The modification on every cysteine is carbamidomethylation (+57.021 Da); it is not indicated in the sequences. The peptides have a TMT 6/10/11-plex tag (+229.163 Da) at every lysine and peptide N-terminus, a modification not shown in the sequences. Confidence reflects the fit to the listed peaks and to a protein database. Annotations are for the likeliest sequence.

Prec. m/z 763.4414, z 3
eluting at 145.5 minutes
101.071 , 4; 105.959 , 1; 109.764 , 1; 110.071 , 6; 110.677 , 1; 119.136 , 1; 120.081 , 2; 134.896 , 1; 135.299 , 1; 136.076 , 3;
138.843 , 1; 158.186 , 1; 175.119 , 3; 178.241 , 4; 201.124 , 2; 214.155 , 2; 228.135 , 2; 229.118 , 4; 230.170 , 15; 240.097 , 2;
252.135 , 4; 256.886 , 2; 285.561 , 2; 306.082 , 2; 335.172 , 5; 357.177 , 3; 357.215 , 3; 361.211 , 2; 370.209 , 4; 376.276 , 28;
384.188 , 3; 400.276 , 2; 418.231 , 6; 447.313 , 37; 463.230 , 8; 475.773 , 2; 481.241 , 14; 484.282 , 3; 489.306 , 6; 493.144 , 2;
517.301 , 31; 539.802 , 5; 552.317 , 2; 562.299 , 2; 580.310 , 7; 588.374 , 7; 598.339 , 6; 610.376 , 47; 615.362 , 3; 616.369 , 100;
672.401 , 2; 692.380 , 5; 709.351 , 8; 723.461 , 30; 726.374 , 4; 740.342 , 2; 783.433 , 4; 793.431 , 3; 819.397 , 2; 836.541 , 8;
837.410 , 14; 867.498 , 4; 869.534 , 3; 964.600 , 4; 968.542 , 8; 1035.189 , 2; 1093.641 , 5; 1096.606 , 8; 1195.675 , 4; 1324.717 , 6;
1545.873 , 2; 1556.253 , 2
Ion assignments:
376.28: y1
447.31: y2
610.38: y3
723.46: y4
836.54: y5
964.60: y6
1093.64: y7
361.21: b1
418.23: b2
517.30: b3
616.37: b4
867.50: b7
968.54: b8
1096.61: b9
1195.68: b10
1324.72: b11
489.31: a3
588.37: a4
201.12: int. VE-CO
228.14: int. QV
229.12: int. VE
252.14: int. PPG
357.18: int. QVE
384.19: int. PGTQ
481.24: int. PPGTQ
580.31: int. PPGTQV
101.07: Q immonium
136.08: Y immonium
230.17: intact tag
Best hit: MGVVPPGTQVEQLLYAK
Probability correct: 0.99
Molecular formula: C99[13C]8H176N22[15N]2O28S
Mass error: +0.3 ppm
Protein match: Sidoreflexin (WBP1L, A0ABI7XDH8)
Protein positions: 70-86
Organism: Felis catus

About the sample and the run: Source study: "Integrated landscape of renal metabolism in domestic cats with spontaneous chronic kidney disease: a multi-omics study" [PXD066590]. Biological source: Felis catus. Recorded for this sample: material: kidney medulla. The protease used was trypsin. Measurements were performed with Orbitrap Fusion Lumos as the instrument.